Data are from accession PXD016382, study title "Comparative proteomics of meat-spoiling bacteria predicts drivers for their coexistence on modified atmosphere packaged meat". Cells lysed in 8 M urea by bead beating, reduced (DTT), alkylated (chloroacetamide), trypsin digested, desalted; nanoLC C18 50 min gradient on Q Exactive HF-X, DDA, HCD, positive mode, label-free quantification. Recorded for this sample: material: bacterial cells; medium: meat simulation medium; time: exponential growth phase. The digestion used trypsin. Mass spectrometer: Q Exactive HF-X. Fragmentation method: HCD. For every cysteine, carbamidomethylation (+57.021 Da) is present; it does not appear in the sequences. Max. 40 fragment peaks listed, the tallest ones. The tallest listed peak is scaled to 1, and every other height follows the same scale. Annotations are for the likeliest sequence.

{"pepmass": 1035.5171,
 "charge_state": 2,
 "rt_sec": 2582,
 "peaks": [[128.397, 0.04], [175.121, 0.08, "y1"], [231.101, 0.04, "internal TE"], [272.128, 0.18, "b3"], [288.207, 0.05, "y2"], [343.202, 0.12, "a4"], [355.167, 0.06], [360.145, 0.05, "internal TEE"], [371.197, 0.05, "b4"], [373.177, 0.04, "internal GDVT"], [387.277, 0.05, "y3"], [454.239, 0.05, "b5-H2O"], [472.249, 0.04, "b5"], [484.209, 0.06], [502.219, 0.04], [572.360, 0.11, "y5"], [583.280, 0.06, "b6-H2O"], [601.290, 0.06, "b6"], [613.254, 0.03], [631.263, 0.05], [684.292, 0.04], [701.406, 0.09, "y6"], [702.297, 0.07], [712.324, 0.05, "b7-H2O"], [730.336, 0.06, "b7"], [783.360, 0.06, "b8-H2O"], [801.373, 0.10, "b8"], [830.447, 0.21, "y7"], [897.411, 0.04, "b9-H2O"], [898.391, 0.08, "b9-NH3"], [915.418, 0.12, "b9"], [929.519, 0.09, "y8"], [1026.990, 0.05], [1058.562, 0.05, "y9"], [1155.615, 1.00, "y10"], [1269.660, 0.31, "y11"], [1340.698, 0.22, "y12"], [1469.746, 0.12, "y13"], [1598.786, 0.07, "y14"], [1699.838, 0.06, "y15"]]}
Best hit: VGDVTEEANPEVEEGQVIR 0.99
Formula: C86H140N24O35; Calculated mass: 2068.9913 Da; Mass error: +13.7 ppm; Matched intensity: 90%; Protein: non-specific serine/threonine protein kinase (pknB, A0AAW9JYJ3); Taxon: Carnobacterium maltaromaticum; Observed mass: 2069.020 Da